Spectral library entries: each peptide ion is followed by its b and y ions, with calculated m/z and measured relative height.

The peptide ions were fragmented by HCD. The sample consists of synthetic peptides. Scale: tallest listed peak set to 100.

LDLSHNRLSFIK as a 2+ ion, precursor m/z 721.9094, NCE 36
-----
(147.1128,100) "y1+",
(229.1183,65) "b2+",
(260.1969,35) "y2+",
(407.2653,7) "y3+",
(418.7223,25) "b7++",
(475.2643,11) "b8++",
(494.2973,9) "y4+",
(507.7958,18) "y8++",
(518.7803,72) "b9++",
(551.3118,11) "y9++",
(592.3146,23) "b10++",
(607.8538,35) "y10++",
(665.3673,9) "y11++",
(763.4825,5) "y6+",
(836.4373,9) "b7+",
(877.5254,28) "y7+",
(1014.5844,39) "y8+",
(1036.5535,14) "b9+",
(1101.6163,42) "y9+",
(1183.6218,37) "b10+",
(1214.7004,11) "y10+"
-----

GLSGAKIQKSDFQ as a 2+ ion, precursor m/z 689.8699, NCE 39
-----
(147.0764,100) "y1+",
(171.1128,48) "b2+",
(258.1448,11) "b3+",
(294.1448,33) "y2+",
(315.1663,8) "b4+",
(386.2034,16) "b5+",
(514.2984,7) "b6+",
(543.3011,4) "b11++",
(604.8171,4) "y11++",
(624.2988,23) "y5+",
(627.3824,20) "b7+",
(752.3574,10) "y6+",
(755.4410,6) "b8+",
(865.4414,8) "y7+",
(993.5364,9) "y8+",
(1085.5950,5) "b11+",
(1208.6270,4) "y11+"
-----

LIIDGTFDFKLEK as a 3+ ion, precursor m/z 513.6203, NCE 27
-----
(147.1128,8) "y1+",
(227.1754,32) "b2+",
(276.1554,3) "y2+",
(332.7050,2) "y5++",
(340.2595,2) "b3+",
(389.2395,5) "y3+",
(463.7527,2) "y7++",
(517.3344,3) "y4+",
(542.7873,27) "y9++",
(600.3008,38) "y10++",
(656.8428,100) "y11++",
(664.4028,6) "y5+",
(713.3848,10) "y12++",
(779.4298,9) "y6+",
(926.4982,10) "y7+",
(1027.5459,1) "y8+",
(1084.5674,8) "y9+",
(1199.5942,8) "y10+"
-----

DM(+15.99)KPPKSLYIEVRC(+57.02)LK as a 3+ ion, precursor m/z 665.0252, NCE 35
-----
(147.1128,32) "y1+",
(260.1969,6) "y2+",
(263.0696,22) "b2+",
(338.2021,7) "y5++",
(391.1646,3) "b3+",
(402.7234,3) "y6++",
(420.2275,4) "y3+",
(457.2442,2) "b8++",
(459.2655,5) "y7++",
(540.7972,5) "y8++",
(576.3286,5) "y4+",
(597.3392,2) "y9++",
(640.8552,6) "y10++",
(675.3970,16) "y5+",
(704.9027,7) "y11++",
(753.4291,29) "y12++",
(787.4240,5) "b13++",
(801.9554,100) "y13++",
(804.4396,23) "y6+",
(866.0029,6) "y14++",
(867.4393,2) "b14++",
(913.4811,2) "b8+",
(917.5237,16) "y7+",
(1080.5870,11) "y8+",
(1193.6711,3) "y9+",
(1280.7031,5) "y10+"
-----